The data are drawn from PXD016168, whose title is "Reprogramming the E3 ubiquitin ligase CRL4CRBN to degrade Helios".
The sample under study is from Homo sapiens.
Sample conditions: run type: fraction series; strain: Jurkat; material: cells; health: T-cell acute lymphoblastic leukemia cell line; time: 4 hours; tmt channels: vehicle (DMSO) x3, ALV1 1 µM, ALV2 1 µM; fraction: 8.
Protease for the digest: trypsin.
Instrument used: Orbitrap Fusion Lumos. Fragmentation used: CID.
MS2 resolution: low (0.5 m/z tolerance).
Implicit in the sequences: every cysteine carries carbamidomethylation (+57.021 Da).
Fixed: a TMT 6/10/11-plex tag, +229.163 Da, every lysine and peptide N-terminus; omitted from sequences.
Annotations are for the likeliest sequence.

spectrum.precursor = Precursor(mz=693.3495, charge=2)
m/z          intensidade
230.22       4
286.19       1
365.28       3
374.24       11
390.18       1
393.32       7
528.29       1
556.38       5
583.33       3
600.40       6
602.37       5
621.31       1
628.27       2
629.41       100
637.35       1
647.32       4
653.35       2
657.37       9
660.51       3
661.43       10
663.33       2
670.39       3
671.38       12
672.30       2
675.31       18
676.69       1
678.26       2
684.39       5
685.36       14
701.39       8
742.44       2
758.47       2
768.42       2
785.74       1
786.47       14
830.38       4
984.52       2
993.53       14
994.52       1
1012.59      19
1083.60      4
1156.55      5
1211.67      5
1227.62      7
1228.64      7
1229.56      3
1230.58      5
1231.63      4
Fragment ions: y3 +AQR = 374.24, y5 +PE = 600.40, y6 +T = 701.39, y7 +E = 830.38, y8 +Y = 993.53, b1 +Y = 393.32, b2 +Y = 556.38, b3 +E = 685.36, b4 +T = 786.47, b6 +PE = 1012.59, b7 +A = 1083.60, b8 +Q = 1211.67, y2-17 = 286.19, y5-17 = 583.33, b4-18 = 768.42, a1 = 365.28, a3 = 657.37, a6 = 984.52
ID: YYETPEAQR
Probability correct: 0.99
Modifications: only the fixed ones
Intensity explained: 37%
Protein's organism: Homo sapiens
Neutral mass: 1384.684 Da